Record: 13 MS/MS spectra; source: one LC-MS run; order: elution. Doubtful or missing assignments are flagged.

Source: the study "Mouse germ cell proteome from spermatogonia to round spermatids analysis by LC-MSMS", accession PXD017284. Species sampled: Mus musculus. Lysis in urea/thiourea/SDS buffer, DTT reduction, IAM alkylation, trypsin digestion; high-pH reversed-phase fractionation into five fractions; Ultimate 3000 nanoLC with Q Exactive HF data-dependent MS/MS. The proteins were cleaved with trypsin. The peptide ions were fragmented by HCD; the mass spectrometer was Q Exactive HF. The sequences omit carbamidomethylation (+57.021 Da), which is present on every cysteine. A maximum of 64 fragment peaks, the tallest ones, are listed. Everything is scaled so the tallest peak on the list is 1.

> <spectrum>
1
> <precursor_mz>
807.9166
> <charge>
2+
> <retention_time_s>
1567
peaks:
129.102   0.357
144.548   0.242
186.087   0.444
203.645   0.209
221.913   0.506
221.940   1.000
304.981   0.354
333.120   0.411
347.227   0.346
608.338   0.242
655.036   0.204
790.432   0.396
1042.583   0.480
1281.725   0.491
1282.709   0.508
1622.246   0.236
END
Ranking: {"NAM[+15.9949]PAAPSKDQVQLK at M+1": "tentative"}
Fragment annotation:
- y9, 1042.583
- y12, 1281.725
- b2, 186.087
- b3, 333.120
- y1-18, 129.102

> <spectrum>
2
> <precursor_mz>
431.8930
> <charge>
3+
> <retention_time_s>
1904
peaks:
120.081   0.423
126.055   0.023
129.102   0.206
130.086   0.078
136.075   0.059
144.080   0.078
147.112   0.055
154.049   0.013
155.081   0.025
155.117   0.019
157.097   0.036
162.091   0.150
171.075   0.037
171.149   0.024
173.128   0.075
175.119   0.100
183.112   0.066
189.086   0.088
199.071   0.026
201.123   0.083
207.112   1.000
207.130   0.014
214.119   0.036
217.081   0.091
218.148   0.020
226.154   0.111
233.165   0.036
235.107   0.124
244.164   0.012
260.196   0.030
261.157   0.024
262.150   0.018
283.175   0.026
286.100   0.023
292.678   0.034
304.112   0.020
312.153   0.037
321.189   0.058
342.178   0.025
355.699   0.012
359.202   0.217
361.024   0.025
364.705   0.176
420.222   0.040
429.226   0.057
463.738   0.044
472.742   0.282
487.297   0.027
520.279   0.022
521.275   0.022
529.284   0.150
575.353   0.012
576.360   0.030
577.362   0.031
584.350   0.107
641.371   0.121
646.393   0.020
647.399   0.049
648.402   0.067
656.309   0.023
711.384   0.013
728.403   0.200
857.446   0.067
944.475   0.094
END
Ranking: {"SFLSESGPKPSR at M+2": "firm"}
Mods: none | Matched intensity: 77% | Protein's organism: Mus musculus | Order not fixed by the main ion series: S1-F2
Fragment annotation:
- y1, 175.119
- y2, 262.150
- y3, 359.202
- y4, 487.297
- y5, 584.350
- y5^2+, 292.678
- y6, 641.371
- y6^2+, 321.189
- y7, 728.403
- y7^2+, 364.705
- y8, 857.446
- y8^2+, 429.226
- y9, 944.475
- y9^2+, 472.742
- y10^2+, 529.284
- b2, 235.107
- y3-17, 342.178
- y7-18^2+, 355.699
- y8-18^2+, 420.222
- y9-18^2+, 463.738
- y10-18^2+, 520.279
- a2, 207.112
- GP internal, 155.081
- LS-28 internal, 173.128
- LS-18 internal, 183.112
- SE-28 internal, 189.086
- SE-18 internal, 199.071
- LS internal, 201.123
- SE internal, 217.081
- PK internal, 226.154
- FL-28 internal, 233.165
- FL internal, 261.157
- GPK internal, 283.175
- SES-18 internal, 286.100
- SES internal, 304.112
- Imm-F, 120.081

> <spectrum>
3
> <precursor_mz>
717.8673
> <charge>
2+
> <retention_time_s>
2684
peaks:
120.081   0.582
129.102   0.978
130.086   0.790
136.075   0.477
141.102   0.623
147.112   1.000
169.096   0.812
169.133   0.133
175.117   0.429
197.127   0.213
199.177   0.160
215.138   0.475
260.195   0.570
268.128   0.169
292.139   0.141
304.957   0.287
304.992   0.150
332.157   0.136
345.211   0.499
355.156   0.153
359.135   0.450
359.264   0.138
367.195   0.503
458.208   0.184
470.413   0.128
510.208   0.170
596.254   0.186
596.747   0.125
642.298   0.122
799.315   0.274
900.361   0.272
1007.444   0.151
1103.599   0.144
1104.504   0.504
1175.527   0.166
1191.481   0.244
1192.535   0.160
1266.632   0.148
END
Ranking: {"PAYFQRPEN[+0.9840]ALK": "tentative"}
Fragment annotation:
- y1, 147.112
- y2, 260.195
- y9, 1103.599
- y10, 1266.632
- b2, 169.096
- b3, 332.157
- b9, 1104.504
- b10, 1175.527
- y1-18, 129.102
- y1-17, 130.086
- a2, 141.102
- Imm-F, 120.081
- Imm-Y, 136.075

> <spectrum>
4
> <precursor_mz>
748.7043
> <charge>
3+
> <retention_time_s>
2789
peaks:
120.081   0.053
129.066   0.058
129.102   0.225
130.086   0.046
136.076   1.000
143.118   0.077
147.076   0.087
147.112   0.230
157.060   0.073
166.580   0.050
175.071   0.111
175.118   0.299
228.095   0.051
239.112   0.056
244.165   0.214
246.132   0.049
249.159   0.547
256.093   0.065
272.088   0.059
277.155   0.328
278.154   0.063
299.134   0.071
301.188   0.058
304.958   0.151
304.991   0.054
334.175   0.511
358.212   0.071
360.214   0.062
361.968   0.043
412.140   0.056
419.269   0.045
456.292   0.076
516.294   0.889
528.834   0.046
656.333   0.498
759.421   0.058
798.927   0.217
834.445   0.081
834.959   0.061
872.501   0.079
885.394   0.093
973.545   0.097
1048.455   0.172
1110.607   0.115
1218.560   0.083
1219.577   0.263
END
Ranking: {"SSDGTQAGTSIQHTLKDPIMR at M+1": "good"}
Mods: none | Matched intensity: 28% | Order not fixed by the main ion series: D3-Q6, G8-Q12, K16-D17, P18-M20
Fragment annotation:
- y1, 175.118
- y4, 516.294
- y6, 759.421
- y7, 872.501
- y8, 973.545
- y9, 1110.607
- y14^2+, 798.927
- y15^2+, 834.445
- b2, 175.071
- b2-18, 157.060
- b3-18, 272.088
- a2, 147.076

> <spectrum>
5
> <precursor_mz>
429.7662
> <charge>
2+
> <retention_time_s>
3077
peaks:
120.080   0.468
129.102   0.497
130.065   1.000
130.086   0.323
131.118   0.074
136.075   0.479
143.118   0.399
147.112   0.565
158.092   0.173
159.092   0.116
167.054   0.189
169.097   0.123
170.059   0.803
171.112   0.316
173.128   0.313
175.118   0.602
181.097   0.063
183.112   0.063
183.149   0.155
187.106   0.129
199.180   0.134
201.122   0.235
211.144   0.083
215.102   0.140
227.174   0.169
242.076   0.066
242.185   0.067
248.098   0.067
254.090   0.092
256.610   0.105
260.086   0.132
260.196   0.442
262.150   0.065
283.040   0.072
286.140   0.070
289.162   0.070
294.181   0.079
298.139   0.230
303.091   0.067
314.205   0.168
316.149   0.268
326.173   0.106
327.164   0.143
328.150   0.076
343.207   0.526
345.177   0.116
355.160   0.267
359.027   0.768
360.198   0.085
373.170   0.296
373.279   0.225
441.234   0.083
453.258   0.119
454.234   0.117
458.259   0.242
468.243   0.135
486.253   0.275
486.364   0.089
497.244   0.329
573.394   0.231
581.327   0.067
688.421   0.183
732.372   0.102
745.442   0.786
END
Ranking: {"LGN[+0.9840]SLLLK": "firm"}
Mods: deamidation on N3 | Precursor error: -5.1 ppm | Matched intensity: 43% | Protein's organism: Mus musculus | Order not fixed by the main ion series: none
Fragment annotation:
- y1, 147.112
- y2, 260.196
- y3, 373.279
- y4, 486.364
- y5, 573.394
- y6, 688.421
- y7, 745.442
- b2, 171.112
- b3, 286.140
- b4, 373.170
- b5, 486.253
- y1-18, 129.102
- y1-17, 130.086
- y2-18, 242.185
- b4-18, 355.160
- b5-18, 468.243
- b6-18, 581.327
- a2, 143.118
- a4, 345.177
- a5, 458.259
- GN[+0.9840]S-18 internal, 242.076
- GN[+0.9840]S internal, 260.086
- N[+0.9840]SL-18 internal, 298.139
- SLL internal, 314.205
- N[+0.9840]SL internal, 316.149

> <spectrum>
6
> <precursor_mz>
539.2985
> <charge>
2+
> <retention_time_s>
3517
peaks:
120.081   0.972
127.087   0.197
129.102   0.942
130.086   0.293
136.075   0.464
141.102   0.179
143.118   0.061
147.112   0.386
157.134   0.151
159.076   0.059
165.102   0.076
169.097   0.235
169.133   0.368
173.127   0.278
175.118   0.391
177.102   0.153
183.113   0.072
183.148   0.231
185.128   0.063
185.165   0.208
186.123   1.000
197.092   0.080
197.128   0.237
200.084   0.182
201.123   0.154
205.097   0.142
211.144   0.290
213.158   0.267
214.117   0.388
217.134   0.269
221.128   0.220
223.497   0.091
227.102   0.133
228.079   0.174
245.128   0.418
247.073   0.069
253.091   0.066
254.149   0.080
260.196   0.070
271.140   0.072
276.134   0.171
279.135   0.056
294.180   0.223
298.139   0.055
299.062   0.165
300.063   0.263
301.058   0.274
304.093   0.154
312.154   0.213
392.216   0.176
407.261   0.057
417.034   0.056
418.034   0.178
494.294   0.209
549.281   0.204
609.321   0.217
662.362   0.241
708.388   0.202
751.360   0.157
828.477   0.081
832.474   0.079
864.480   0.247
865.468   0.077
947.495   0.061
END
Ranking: {"NVGVVN[+0.9840]SLFK": "firm"}
Mods: deamidation on N6 | Precursor error: -3.9 ppm | Matched intensity: 38% | Protein's organism: Mus musculus | Order not fixed by the main ion series: N1-V2
Fragment annotation:
- y1, 147.112
- y2, 294.180
- y3, 407.261
- y4, 494.294
- y5, 609.321
- y6, 708.388
- y8, 864.480
- b2, 214.117
- b3, 271.140
- y1-18, 129.102
- y1-17, 130.086
- b2-17, 197.092
- a2, 186.123
- Imm-F, 120.081

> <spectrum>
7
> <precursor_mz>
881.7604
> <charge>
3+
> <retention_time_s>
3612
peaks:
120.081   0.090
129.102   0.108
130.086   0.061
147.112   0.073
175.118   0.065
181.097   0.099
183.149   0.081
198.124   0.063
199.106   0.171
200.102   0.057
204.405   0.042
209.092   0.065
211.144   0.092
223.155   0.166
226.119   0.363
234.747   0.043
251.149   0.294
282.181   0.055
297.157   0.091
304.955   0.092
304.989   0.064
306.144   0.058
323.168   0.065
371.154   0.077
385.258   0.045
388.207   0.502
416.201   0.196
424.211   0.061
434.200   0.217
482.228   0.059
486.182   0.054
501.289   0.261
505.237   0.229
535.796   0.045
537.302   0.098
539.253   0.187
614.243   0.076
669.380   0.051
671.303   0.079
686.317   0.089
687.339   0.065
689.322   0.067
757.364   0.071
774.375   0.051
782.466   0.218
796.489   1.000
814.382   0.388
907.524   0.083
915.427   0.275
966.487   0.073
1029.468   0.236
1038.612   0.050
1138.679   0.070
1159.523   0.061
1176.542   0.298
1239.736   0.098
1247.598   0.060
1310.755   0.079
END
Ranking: {"LHHIPIAPSADDQAFNTGAFGGYSR at M+1": "firm"}
Mods: none | Matched intensity: 50% | Protein's organism: Mus musculus | Order not fixed by the main ion series: L1-H2, P5-A7, P8-A14, G22-S24
Fragment annotation:
- y1, 175.118
- y4, 482.228
- y5, 539.253
- y6, 686.317
- y7, 757.364
- y8, 814.382
- y9, 915.427
- y10, 1029.468
- y11, 1176.542
- b2, 251.149
- b3, 388.207
- b4, 501.289
- b7, 782.466
- y11-17, 1159.523
- a2, 223.155
- IP-28 internal, 183.149
- QA internal, 200.102
- IP internal, 211.144
- PIA internal, 282.181
- PSAD internal, 371.154
- AFNT internal, 434.200
- PSADD internal, 486.182
- PIAPSA internal, 537.302
- Imm-F, 120.081

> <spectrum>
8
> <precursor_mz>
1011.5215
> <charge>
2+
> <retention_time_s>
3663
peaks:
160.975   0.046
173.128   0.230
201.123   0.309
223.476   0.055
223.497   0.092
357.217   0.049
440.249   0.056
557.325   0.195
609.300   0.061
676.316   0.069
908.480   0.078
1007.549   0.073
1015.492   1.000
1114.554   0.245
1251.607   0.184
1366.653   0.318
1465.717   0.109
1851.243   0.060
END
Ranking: {"TVVSGLVN[+0.9840]HVPLEQMQNR": "good"}
Mods: deamidation on N8 | Precursor error: -3.9 ppm | Matched intensity: 87% | Protein's organism: Mus musculus | Order not fixed by the main ion series: T1-V2, V3-L6, P11-E13, Q14-R18
Fragment annotation:
- y5, 676.316
- y8, 1015.492
- y9, 1114.554
- y10, 1251.607
- y11, 1366.653
- y12, 1465.717
- b2, 201.123
- b6, 557.325
- b9, 908.480
- b10, 1007.549
- a2, 173.128

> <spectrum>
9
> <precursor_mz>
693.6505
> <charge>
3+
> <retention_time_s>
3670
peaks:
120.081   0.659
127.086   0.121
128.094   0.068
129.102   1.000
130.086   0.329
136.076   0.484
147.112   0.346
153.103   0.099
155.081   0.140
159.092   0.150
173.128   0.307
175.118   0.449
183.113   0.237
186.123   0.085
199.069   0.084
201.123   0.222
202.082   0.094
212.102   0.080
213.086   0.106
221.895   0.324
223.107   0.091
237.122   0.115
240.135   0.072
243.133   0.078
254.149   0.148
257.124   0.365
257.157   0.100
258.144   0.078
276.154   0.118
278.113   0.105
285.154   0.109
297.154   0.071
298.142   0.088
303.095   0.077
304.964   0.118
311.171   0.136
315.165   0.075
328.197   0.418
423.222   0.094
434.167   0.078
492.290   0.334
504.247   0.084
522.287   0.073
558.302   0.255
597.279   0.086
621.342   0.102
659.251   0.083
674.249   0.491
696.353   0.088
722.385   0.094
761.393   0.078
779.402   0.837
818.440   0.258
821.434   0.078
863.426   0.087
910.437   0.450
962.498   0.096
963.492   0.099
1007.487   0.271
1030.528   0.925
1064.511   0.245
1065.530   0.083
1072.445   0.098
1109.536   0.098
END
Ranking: {"LTHNMVN[+0.9840]GM[+15.9949]GPMGTEGLFR": "good"}
Mods: deamidation on N7 and oxidation on M9 | Precursor error: -4.2 ppm | Matched intensity: 30% | Protein's organism: Mus musculus | Order not fixed by the main ion series: L1-M5, N7-M9, G16-F18
Fragment annotation:
- y1, 175.118
- y4, 492.290
- y5, 621.342
- y5^2+, 311.171
- y6, 722.385
- y7, 779.402
- y8, 910.437
- y9, 1007.487
- y9^2+, 504.247
- y10, 1064.511
- b5, 597.279
- b6, 696.353
- b10, 1072.445
- y7-18, 761.393
- Imm-F, 120.081

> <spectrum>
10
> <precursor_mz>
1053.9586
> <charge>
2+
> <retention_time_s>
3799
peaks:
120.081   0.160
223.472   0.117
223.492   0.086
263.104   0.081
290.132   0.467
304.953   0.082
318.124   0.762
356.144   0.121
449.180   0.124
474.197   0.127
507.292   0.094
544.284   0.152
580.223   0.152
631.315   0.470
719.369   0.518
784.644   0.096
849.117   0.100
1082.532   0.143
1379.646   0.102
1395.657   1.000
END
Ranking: {"MWFDMPSENTHVSGPSQR at M+1": "good"}
Mods: none | Matched intensity: 71% | Protein's organism: Mus musculus | Order not fixed by the main ion series: M1-W2, F3-D4, P6-E8, N9-V12, G14-R18
Fragment annotation:
- y5, 544.284
- y6, 631.315
- y10, 1082.532
- y13, 1395.657
- b2, 318.124
- b4, 580.223
- a2, 290.132
- FD internal, 263.104
- WFD internal, 449.180
- Imm-F, 120.081

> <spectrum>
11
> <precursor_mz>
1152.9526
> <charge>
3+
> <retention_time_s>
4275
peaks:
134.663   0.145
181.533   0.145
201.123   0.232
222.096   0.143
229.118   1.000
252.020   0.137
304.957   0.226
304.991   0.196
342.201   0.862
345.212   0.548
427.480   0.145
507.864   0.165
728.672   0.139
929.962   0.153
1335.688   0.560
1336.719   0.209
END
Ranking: {"DLIVPTGNPQDGKDLIVPTGNPQDGKDLIVPTK at M+2": "tentative"}
Fragment annotation:
- y3, 345.212
- b2, 229.118
- b3, 342.201
- b13, 1335.688
- a2, 201.123

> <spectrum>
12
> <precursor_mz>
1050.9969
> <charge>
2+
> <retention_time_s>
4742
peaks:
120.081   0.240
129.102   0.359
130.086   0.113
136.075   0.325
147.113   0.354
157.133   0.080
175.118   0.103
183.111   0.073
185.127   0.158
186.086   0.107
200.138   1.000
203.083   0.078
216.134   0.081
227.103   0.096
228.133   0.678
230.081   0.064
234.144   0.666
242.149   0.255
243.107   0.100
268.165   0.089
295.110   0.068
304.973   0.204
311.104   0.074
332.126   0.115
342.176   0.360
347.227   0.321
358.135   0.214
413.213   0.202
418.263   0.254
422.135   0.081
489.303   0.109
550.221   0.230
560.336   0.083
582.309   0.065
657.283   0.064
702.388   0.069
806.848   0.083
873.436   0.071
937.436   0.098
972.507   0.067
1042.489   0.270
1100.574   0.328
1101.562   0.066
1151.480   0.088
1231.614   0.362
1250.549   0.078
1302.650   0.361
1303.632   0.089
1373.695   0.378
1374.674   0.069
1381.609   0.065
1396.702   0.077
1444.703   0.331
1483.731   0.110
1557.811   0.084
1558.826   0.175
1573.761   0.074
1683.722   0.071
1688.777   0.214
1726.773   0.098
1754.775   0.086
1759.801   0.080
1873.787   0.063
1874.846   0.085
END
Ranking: none found

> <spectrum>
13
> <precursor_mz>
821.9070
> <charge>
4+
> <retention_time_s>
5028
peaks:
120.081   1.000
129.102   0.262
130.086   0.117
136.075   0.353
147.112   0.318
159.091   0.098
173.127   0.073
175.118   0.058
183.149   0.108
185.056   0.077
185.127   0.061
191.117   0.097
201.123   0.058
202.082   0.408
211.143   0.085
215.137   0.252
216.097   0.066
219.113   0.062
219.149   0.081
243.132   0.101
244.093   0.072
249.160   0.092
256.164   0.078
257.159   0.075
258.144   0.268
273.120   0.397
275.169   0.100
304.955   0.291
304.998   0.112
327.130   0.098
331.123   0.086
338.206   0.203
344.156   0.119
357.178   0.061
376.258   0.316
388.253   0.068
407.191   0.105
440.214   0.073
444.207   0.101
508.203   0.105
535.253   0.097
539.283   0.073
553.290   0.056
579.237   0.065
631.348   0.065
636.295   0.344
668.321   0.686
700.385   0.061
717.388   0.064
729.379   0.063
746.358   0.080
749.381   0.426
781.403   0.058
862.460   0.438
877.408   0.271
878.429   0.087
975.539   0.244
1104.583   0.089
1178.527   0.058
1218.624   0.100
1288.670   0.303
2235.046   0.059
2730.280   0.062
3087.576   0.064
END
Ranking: {"SNAALLFVEAFPIRDPNFTATEMDNEIQK at M+3": "good"}
Mods: none | Matched intensity: 43% | Protein's organism: Mus musculus | Order not fixed by the main ion series: S1-N2, L5-F7, V8-T19, A20-E22, N25-E26
Fragment annotation:
- y1, 147.112
- y2, 275.169
- y3, 388.253
- y5, 631.348
- y6, 746.358
- y7, 877.408
- y10, 1178.527
- b2, 202.082
- b3, 273.120
- b4, 344.156
- b7, 717.388
- y1-18, 129.102
- y1-17, 130.086
- y2-18, 257.159
- y2-17, 258.144
- b2-17, 185.056
- b4-17, 327.130
- b5-17, 440.214
- b6-17, 553.290
- b16-18^2+, 862.460
- AAL internal, 256.164
- NEI internal, 357.178
- Imm-F, 120.081